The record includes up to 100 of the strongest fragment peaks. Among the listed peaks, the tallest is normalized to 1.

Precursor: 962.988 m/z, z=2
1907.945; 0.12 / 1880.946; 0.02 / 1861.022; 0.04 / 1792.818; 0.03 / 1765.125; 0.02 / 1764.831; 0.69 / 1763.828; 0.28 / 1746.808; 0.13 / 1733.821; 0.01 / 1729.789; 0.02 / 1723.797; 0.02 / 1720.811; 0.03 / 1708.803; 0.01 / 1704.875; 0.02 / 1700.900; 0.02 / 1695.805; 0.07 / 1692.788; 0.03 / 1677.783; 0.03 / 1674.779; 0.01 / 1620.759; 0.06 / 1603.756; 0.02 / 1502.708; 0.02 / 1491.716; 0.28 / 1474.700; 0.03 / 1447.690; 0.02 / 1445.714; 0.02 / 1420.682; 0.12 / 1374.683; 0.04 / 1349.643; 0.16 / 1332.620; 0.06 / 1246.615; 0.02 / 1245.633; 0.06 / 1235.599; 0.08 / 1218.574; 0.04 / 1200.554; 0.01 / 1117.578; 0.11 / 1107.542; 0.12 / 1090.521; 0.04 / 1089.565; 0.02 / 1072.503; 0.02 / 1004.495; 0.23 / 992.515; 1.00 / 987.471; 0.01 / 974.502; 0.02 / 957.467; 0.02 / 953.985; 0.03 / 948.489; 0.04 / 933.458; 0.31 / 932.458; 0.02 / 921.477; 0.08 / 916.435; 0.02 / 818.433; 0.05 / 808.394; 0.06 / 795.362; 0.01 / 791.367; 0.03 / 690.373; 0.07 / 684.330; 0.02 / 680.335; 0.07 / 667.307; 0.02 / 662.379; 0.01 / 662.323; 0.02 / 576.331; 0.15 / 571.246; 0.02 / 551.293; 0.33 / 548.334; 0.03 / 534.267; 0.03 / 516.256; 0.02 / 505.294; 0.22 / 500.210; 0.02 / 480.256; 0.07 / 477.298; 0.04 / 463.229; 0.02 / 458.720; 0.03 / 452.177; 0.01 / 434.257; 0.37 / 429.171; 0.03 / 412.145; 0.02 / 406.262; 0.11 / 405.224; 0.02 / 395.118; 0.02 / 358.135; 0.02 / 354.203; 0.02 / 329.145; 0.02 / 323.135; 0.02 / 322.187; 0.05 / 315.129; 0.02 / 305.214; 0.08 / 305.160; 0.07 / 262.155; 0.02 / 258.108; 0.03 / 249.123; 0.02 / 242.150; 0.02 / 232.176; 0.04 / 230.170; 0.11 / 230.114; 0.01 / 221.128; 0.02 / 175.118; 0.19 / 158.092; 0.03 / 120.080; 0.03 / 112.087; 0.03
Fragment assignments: y9 992.515, b1 434.257, y5 551.293, b6 933.458, y14 1491.716, b7 1004.495, b2 505.294, y1 175.118, y12 1349.643, b3 576.331, y10 1107.542, y13 1420.682, a1 406.262, b8 1117.578, y11 1235.599, cleaved tag 305.214, y8 921.477, y2-NH3 305.160, y6 680.335, y4 480.256, b4 690.373, b9 1245.633, y7 808.394, y12-NH3 1332.620, y2 322.187, b5 818.433, b10 1374.683, a2 477.298, y11-NH3 1218.574, y10-NH3 1090.521, y5-NH3 534.267, precursor-H2O++ 953.985, y7-NH3 791.367, a3 548.334, y14-NH3 1474.700, internal ANQD 429.171, y1-NH3 158.092, internal QE 258.108, imm. R-NH3 112.087, imm. F 120.080, b6-NH3 916.435, y9-H2O 974.502, y4-NH3 463.229, internal QDA 315.129, y3-H2O 405.224, internal QEA 329.145, internal TF-CO 221.128, internal LQ 242.150, internal TF 249.123, b11 1445.714, internal NQD 358.135, y6-H2O 662.323, b14-NH3 1733.821, a4 662.379, b7-NH3 987.471, internal AGT 230.114
Likeliest peptide: [TMTpro]-EAANQDALQEAGTFR
Estimated probability: 0.99
Also possible: n/a
Theoretical neutral mass: 1923.9611 Da
Matched intensity: 70%
Bonds covered: 13 of 14
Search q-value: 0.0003
Source protein: E3 ubiquitin-protein ligase RNF213 (Rnf213, E9Q555)
Residues: 3553-3567
Organism: Mus musculus
Observed mass: 1923.961 Da
Residues the ladder does not order: G12-T13

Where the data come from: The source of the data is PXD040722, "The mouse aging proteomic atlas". Source organism: Mus musculus. Sample conditions: strain: C57BL/6J; genotype: wild type; mixed in run: ages 6, 15, 24 and 30 months. Protease used: trypsin. The mass spectrometer was Orbitrap Fusion Lumos.